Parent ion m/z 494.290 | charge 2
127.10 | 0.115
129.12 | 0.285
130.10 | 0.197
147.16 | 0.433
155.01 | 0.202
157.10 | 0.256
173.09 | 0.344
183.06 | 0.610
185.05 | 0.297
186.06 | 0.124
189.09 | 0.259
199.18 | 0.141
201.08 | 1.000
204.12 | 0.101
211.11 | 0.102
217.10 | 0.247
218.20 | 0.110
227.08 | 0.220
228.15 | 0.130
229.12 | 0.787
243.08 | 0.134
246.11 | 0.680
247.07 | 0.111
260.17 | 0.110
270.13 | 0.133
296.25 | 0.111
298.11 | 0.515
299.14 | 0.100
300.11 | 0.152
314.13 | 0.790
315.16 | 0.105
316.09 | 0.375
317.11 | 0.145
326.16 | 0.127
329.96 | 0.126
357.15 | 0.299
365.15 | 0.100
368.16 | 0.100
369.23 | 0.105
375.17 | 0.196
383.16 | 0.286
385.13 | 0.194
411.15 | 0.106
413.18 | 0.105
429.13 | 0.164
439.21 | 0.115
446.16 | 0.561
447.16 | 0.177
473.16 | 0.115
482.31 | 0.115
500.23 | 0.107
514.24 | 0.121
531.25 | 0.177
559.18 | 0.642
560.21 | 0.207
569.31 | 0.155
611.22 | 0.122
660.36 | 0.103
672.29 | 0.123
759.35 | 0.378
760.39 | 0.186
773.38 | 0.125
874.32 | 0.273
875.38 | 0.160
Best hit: IDSLLK(+42.01)EK
How sure: 0.95
Molecular formula: C44H78N10O15
Intensity explained: 39%
Backbone bonds with an ion: 6 of 7
Protein: CAP-Gly domain-containing linker protein 2 (Clip2, O55156)
Residues: 867-874
Measured neutral mass: 986.565 Da
Order not shown by the fragments: K6-E7
Peak annotations: [(147.16, "y1"), (201.08, "a2"), (211.11, "b2-H2O"), (229.12, "b2"), (298.11, "b3-H2O"), (316.09, "b3"), (411.15, "b4-H2O"), (446.16, "y3"), (447.16, "y3 isotope"), (559.18, "y4"), (560.21, "y4 isotope"), (672.29, "y5"), (759.35, "y6"), (760.39, "y6 isotope"), (874.32, "y7"), (875.38, "y7 isotope")]

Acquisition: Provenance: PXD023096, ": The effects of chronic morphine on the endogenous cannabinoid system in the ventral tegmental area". organism=Rattus norvegicus. The sample: strain: Sprague Dawley; material: ventral tegmental area tissue; extract: RIPA lysate, SDS-PAGE in-gel trypsin digest. These spectra were measured on Orbitrap Fusion Lumos. Expect fragment mass errors of up to 0.5 m/z.